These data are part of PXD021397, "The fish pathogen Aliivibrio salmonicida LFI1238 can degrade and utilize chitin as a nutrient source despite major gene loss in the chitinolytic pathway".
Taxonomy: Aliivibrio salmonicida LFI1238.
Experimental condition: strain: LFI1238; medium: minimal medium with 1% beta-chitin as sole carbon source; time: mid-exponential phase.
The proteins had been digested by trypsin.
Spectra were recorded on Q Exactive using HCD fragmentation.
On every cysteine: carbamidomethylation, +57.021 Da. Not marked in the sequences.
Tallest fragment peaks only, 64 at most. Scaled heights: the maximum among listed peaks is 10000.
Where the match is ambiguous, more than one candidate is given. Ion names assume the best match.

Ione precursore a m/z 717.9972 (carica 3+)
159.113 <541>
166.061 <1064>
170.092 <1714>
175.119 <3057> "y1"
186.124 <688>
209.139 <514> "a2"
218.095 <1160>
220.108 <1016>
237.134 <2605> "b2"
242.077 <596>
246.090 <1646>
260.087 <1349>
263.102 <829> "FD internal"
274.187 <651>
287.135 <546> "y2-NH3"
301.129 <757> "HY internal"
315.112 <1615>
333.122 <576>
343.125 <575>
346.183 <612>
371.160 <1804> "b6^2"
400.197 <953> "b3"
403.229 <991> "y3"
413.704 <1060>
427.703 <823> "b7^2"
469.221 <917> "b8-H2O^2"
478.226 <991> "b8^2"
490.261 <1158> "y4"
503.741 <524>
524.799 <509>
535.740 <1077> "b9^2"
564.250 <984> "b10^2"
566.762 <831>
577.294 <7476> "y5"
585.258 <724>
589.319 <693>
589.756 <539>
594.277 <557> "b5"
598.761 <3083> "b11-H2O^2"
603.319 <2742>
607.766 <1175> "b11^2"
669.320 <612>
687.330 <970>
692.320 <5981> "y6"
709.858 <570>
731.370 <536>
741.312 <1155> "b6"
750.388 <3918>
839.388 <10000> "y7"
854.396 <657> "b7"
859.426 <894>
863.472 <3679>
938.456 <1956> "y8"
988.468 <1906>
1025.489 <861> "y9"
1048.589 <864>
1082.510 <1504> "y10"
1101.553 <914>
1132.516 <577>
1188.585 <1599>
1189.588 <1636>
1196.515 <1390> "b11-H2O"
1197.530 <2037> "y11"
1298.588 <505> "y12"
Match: VHYHGM(+15.99)LTDGSVFDSSVER
Assignment confidence: confident, 99%
Also possible: -
Calculated mass: 2150.9691 Da; Error: +0.3 ppm; Protein: Peptidyl-prolyl cis-trans isomerase (fklB, B6ELM8); Protein positions: 125-143; Order taken from the database: V1-H2, H4-G5, V17-E18
Likely also present: SGDEGKLFGSIGNR [z=2] - 260.087 (b3) | 346.183 (y3) | 603.319 (y6) | 687.330 (b7) | 750.388 (y7) | 863.472 (y8) | 1048.589 (y10)